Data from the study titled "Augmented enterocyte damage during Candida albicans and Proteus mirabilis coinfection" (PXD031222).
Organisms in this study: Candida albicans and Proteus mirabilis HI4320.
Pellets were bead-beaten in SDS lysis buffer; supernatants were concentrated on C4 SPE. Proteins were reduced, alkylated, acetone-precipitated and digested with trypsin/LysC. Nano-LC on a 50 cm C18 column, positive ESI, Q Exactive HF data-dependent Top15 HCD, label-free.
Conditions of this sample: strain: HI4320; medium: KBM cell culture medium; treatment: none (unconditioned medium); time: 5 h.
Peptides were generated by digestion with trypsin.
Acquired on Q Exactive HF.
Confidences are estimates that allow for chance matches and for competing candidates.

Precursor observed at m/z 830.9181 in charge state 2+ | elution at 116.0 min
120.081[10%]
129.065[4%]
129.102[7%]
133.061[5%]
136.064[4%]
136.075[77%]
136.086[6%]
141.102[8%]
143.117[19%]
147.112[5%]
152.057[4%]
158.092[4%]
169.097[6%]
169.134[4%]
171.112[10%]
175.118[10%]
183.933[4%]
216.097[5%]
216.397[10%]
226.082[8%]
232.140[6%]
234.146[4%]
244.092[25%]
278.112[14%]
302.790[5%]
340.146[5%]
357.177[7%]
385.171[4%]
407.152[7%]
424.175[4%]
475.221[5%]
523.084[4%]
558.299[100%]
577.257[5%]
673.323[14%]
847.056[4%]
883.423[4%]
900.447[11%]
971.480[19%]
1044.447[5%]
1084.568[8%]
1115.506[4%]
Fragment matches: y1 (175.118); y2 (232.140); y5 (558.299); y6 (673.323); y8 (900.447); y9 (971.480); y10 (1084.568); b2 (171.112); b5 (577.257); y1-NH3 (158.092); y8-NH3 (883.423); a2 (143.117); int(NE-CO) (216.097); int(NE-H2O) (226.082); int(NE) (244.092); int(YN) (278.112); int(NEL) (357.177); int(YNE) (407.152); immonium Y (136.075)
Assignment: GLYNELANIDPTQGR (almost certain)
Intensity explained: 74% | Cleavages seen: 8 of 14 | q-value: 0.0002 | From protein: Outer membrane protein A (ompA, B4EVD6) | Residues: 256-270 | Taxon: Proteus mirabilis | Order not shown by the fragments: G1-L2, Y3-E5, N8-I9, P11-Q13